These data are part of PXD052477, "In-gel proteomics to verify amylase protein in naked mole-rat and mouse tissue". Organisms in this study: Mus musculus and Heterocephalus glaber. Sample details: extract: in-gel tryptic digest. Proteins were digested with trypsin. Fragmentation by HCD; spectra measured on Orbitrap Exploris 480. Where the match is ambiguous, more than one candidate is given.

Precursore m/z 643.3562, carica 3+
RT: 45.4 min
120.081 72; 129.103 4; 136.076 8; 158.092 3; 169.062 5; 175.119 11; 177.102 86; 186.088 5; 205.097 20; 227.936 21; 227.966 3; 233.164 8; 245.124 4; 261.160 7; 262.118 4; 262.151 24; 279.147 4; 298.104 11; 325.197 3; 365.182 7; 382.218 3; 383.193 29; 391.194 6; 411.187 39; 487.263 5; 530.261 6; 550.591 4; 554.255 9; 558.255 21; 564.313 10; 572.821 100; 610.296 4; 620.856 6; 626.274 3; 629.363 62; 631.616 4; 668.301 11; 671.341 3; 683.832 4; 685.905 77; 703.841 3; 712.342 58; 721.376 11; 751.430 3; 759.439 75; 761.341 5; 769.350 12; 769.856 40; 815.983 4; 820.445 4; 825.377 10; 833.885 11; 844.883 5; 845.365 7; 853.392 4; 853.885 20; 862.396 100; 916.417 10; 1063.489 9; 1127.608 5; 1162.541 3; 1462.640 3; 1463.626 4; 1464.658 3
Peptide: [-17.0265]-QGEIFLLPARVPHSPQR
Confidence: 99%
Chemical formula: C88H138N26O23
Bonds covered: 10 of 16
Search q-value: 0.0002
Neutral mass: 1927.047 Da
Order not fixed by the main ion series: Q1-G2, P8-R10, P12-H13, S14-Q16
Fragment assignments:
120.081 immonium F
158.092 y1-NH3
169.062 b2
175.119 y1
233.164 IF-CO internal
261.160 IF internal
298.104 b3
325.197 PAR internal
382.218 y3-H2O
383.193 a4
411.187 b4
487.263 y4
530.261 a5
558.255 b5
564.313 y10-NH3²⁺
572.821 y10²⁺
620.856 y11-NH3²⁺
629.363 y11²⁺
671.341 b6
685.905 y12²⁺
721.376 y6
759.439 y13²⁺
815.983 y14²⁺
820.445 y7
1127.608 y10-NH3
Probable second peptide in the scan: GFGQDGFRFFTNYESR (3+, m/z 643.30): b2 205.097, b3 262.118, y2 262.151, y3 391.194, y4 554.255, y5 668.301, y6 769.350, y7 916.417, y8 1063.489